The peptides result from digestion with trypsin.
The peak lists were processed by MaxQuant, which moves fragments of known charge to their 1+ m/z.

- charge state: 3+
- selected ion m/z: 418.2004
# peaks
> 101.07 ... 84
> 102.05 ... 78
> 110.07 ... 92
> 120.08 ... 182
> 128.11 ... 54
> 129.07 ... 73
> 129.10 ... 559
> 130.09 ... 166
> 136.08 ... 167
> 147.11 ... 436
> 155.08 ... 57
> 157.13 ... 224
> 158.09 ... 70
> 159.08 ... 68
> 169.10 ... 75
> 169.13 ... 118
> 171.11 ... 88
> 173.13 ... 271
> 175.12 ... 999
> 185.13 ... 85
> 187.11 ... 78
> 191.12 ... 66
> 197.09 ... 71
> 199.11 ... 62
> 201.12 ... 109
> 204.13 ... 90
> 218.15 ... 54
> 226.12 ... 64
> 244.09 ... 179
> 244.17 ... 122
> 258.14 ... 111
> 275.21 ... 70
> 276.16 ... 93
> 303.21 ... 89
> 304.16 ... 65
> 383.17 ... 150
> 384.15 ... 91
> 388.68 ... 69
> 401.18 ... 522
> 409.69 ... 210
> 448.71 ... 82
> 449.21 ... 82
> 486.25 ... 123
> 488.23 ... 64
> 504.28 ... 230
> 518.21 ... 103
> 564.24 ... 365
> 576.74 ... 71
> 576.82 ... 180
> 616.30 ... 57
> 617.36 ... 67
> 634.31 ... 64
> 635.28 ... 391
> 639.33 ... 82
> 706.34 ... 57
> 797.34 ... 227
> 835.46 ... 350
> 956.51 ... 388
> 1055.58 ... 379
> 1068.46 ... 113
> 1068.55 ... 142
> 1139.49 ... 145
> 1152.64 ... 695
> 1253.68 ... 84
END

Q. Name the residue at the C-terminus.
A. Lysine (K)

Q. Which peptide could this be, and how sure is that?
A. IAGDVGDHPDEK
Estimated probability: 0.99

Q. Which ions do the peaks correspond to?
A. y(1)-18 (129.10), y(1) (147.11), y(7) (797.34), a(2) (157.13), y(1)-17 (130.09), y(11) (1139.49), y(10) (1068.46), y(2)-18 (258.14), y(2) (276.16), imm H (110.07), b(2) (185.13), y(8)^2+i (449.21), y(8)^2 (448.71), imm E (102.05), y(4) (488.23)

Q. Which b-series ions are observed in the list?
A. b2.

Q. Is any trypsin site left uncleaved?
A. None present.

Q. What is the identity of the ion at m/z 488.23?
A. The peak at m/z 488.23 belongs to y(4), i.e. the last 4 residues (PDEK), charge 1+.